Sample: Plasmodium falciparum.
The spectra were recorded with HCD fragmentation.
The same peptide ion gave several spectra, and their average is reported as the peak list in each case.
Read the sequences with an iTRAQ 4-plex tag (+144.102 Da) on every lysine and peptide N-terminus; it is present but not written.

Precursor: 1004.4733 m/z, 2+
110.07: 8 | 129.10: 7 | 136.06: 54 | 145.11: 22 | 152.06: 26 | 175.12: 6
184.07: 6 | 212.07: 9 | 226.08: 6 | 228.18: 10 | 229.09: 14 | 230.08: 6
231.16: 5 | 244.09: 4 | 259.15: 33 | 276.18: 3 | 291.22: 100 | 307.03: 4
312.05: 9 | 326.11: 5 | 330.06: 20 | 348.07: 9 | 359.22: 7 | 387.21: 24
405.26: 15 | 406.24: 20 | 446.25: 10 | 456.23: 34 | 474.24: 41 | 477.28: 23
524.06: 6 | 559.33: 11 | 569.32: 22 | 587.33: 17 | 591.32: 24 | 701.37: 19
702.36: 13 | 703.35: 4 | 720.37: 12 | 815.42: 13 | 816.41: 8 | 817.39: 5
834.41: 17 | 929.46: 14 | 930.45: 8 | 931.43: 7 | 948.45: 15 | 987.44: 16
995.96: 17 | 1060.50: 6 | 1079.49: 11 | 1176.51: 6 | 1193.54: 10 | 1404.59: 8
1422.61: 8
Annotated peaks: y1 at 291.22; y2 at 406.24; y3 at 477.28; y4 at 591.32; y5 at 720.37; y6 at 834.41; y7 at 948.45; y8 at 1079.49; y9 at 1193.54; b1 at 259.15; b2 at 387.21; b3 at 474.24; b4 at 587.33; b5 at 701.37; b6 at 815.42; b7 at 929.46; b8 at 1060.50; y5-H2O at 702.36; y6-H2O at 816.41; y6-NH3 at 817.39; y7-H2O at 930.45; y7-NH3 at 931.43; y9-NH3 at 1176.51; y11-NH3 at 1404.59; b3-H2O at 456.23; b4-H2O at 569.32; a1 at 231.16; a2 at 359.22; a3 at 446.25; a4 at 559.33; parent-NH3(2+) at 995.96; int. NE-H2O at 226.08; int. NN at 229.09; int. NE at 244.09; tag ion at 145.11
Top hit: NQSINNNMNNENADK (confidence 0.99)
PTMs: only the fixed ones
Formula: C73[13C]6H130N26[15N]2O31S
Monoisotopic mass: 2006.9320 Da
Bonds covered: 14 of 14
Residues whose order the peaks leave open: none